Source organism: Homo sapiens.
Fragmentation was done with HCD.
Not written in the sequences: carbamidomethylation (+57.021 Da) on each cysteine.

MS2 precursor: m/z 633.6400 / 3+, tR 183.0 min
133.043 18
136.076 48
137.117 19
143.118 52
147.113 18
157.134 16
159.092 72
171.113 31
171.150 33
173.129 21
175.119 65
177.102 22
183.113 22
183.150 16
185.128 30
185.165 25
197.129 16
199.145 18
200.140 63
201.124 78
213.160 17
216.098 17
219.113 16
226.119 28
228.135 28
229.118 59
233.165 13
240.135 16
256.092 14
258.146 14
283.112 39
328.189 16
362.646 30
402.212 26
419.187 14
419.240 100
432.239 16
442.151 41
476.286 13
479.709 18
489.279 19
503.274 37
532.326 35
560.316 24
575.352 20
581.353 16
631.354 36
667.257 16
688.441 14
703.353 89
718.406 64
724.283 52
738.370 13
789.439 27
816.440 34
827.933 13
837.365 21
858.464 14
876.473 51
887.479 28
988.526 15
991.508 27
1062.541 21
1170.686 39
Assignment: HGSCPQGLADSAWIPFR
Probability correct: 99%
Chemical formula: C84H123N25O24S; Calculated mass: 1897.8894 Da; Cleavages seen: 11 of 16; From protein: C-type mannose receptor 2 (MRC2, Q9UBG0); Location: 1258-1274; Measured neutral mass: 1897.898 Da; Residues whose order the peaks leave open: H1-C4, P5-Q6, P15-F16
Peaks accounted for:
mz,ion
175.119,y1
419.240,y3
532.326,y4
718.406,y5
789.439,y6
876.473,y7
991.508,y8
1062.541,y9
442.151,b4
667.257,b6
724.283,b7
362.646,b7^2+
837.365,b8
419.187,b8^2+
402.212,y3-NH3
858.464,y7-H2O
133.043,imm C(cam)
159.092,imm W